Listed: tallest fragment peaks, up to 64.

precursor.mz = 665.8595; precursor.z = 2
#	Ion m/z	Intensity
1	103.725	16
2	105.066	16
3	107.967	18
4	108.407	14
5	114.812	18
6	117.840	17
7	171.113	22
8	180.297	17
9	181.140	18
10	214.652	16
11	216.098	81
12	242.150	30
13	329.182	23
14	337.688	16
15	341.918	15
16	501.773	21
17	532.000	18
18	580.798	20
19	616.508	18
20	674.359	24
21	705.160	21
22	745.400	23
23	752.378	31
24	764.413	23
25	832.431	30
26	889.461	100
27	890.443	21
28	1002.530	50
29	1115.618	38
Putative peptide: SQLLGSAHEVQR[+6.0201]
P(correct): 0.90
Modified residues: a heavy SILAC label on R12
Calculated mass: 1329.7096 Da
Explained intensity: 59%
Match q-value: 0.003
Protein: Spectrin alpha chain, non-erythrocytic 1 (SPTAN1, Q13813)
Location: 1226-1237
Species: Homo sapiens
Observed mass: 1329.704 Da
Ion assignments: 171.113: internal-LG, 181.140: y1, 216.098: b2, 242.150: internal-QL, 329.182: b3, 501.773: y9 2+, 674.359: y5, 745.400: y6, 832.431: y7, 889.461: y8, 1002.530: y9, 1115.618: y10

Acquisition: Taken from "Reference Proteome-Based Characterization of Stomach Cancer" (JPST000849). Sample source (organism): Homo sapiens. The sample: strain: MKN-74; material: cells; health: stomach cancer; fraction: fraction 7. The peptides come from proteins digested with trypsin. The spectra come from Q Exactive, and fragmentation was by HCD.